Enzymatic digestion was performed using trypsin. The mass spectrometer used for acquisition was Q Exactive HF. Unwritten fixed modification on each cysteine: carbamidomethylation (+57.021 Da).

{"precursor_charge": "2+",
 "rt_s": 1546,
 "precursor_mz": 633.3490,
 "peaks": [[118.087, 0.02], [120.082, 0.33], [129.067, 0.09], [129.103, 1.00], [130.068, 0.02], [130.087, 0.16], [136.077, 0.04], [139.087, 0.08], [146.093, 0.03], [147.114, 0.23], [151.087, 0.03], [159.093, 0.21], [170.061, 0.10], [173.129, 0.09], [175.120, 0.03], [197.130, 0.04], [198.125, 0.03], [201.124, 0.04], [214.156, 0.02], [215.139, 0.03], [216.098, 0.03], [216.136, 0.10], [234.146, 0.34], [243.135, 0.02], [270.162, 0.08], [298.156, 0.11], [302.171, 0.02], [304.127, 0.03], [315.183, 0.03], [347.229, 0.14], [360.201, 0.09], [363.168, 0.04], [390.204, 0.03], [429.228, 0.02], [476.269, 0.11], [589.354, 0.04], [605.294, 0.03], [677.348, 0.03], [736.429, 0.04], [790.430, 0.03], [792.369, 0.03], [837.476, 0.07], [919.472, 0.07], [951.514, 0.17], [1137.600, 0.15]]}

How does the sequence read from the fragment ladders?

The precursor, m/z 633.3490 with charge state 2+, has neutral mass 1264.683 Da.

y series | from C-terminus | start H2O + H+ (19.018):
y1 147.114: +128.096 = K
y2 234.146: +87.032 = S
y3 347.229: +113.083 = L/I
y4 476.269: +129.040 = E
y5 589.354: +113.085 = L/I
y6 736.429: +147.075 = F
y7 837.476: +101.047 = T
y8 951.514: +114.038 = N
y9 1137.600: +186.086 = W
MH+ exceeds the last y ion by 128.09, corresponding to K

The b-ion series, read from the N-terminus, with a start of 1.007 (one proton):
b2 315.183: +314.176 = possibly K + W (order not shown)
b3 429.228: +114.045 = N
b5 677.348: +248.120 = possibly F + T (order not shown)
b6 790.430: +113.082 = L/I
b7 919.472: +129.042 = E
Step from the final b ion to the whole peptide (MH+ - H2O): 328.21 = an open gap

The spectrum is assigned to KWNTFIELSK, calculated mass 1264.682 Da. The ladders do not distinguish L from I.

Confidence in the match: almost certain, 99%
Peak labels: 147.114 -> y1 +K; 234.146 -> y2 +S; 347.229 -> y3 +L; 476.269 -> y4 +E; 589.354 -> y5 +I; 736.429 -> y6 +F; 837.476 -> y7 +T; 951.514 -> y8 +N; 1137.600 -> y9 +W; 315.183 -> b2 +KW; 429.228 -> b3 +N; 677.348 -> b5 +TF; 790.430 -> b6 +I; 919.472 -> b7 +E; 129.103 -> y1-H2O; 130.087 -> y1-NH3; 216.136 -> y2-H2O; 360.201 -> y6-NH3++; 298.156 -> b2-NH3; 173.129 -> internal LS-CO; 201.124 -> internal LS; 215.139 -> internal IE-CO; 216.098 -> internal NT; 243.135 -> internal IE; 363.168 -> internal NTF; 390.204 -> internal FIE; 120.082 -> imm(F); 159.093 -> imm(W)